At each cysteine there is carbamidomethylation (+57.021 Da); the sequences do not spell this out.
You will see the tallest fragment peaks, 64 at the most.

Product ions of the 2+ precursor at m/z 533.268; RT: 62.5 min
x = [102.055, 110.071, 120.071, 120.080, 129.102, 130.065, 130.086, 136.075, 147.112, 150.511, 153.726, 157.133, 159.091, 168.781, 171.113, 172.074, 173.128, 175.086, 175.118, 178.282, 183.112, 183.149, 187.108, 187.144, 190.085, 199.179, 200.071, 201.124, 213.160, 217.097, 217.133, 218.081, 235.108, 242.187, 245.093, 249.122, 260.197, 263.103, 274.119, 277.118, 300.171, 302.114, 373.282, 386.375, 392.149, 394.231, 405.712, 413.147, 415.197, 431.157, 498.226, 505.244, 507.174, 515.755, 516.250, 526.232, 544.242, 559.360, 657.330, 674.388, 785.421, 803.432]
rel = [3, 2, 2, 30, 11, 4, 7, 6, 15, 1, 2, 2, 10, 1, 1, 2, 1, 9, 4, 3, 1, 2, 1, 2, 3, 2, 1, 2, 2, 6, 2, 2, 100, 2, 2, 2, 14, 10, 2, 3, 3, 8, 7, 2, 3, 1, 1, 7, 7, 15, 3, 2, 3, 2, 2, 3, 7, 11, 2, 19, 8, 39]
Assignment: DFEDWLLK (99%)
Theoretical neutral mass: 1064.5179 Da | Bonds covered: 6 of 7 | Order taken from the database: D1-F2
Fragment assignments: 102.055 immonium E | 120.080 immonium F | 129.102 y1-H2O | 130.086 y1-NH3 | 147.112 y1 | 159.091 immonium W | 235.108 a2 | 242.187 y2-H2O | 245.093 b2-H2O | 249.122 int(FE-CO) | 260.197 y2 | 263.103 b2 | 274.119 int(DW-CO) | 277.118 int(FE) | 300.171 int(WL) | 302.114 int(DW) | 373.282 y3 | 392.149 b3 | 413.147 int(EDW-H2O) | 415.197 int(DWL) | 431.157 int(EDW) | 507.174 b4 | 544.242 int(EDWL) | 559.360 y4 | 674.388 y5 | 785.421 y6-H2O | 803.432 y6

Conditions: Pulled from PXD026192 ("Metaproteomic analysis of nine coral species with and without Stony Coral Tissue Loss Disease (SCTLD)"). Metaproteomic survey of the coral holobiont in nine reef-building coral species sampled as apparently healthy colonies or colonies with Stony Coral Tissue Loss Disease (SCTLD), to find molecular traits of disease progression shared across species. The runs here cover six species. enzyme=trypsin. Recorded on Orbitrap Fusion Lumos.